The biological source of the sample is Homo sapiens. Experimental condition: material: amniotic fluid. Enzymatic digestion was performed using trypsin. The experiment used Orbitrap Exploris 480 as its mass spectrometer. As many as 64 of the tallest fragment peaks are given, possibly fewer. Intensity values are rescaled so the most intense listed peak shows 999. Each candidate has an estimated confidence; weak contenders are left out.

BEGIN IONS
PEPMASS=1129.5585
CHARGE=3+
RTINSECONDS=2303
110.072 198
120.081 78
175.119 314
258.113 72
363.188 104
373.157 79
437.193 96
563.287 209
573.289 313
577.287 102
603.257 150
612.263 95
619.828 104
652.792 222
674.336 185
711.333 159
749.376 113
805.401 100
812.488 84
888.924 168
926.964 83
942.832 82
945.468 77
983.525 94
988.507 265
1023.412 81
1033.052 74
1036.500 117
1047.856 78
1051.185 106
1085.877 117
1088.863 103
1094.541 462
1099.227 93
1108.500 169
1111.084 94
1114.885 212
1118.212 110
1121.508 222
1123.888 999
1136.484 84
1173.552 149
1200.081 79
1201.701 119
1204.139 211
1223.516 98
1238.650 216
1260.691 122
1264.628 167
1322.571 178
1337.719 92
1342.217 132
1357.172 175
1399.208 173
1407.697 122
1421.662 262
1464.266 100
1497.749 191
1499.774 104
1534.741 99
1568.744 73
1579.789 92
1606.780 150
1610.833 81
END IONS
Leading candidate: RMPC(+57.02)AEDYLSVVLNQLC(+57.02)VLHEK(+57.02)TPVSDR
Posterior probability: 0.70
Next best: RMPC(+57.02)AEDYLSVVLNQLC(+57.02)VLHE(+57.02)KTPVSDR (prob. 0.15)
Same sequence; the site is what is uncertain.
Species: Homo sapiens
Neutral mass: 3385.654 Da
Fragment assignments for the leading candidate:
Imm-H: 110.072
y1: 175.119
b6^2: 373.157
y9^2: 563.287
b10-H2O^2: 603.257
b10^2: 612.263
y10^2: 619.828
b11-H2O^2: 652.792
y6: 674.336
b12^2: 711.333
y12^2: 749.376
b15^2: 888.924
y15^2: 926.964
b16^2: 945.468
y16^2: 983.525
y8: 988.507
b8: 1023.412
y17^2: 1033.052
precursor-NH3^3: 1123.888
b9: 1136.484
b20^2: 1200.081
b10: 1223.516
y10: 1238.650
b21^2: 1264.628
b11: 1322.571
y11: 1337.719
b22^2: 1357.172
b23^2: 1407.697
b12: 1421.662
y12: 1497.749
b13: 1534.741
b27^2: 1606.780
y13: 1610.833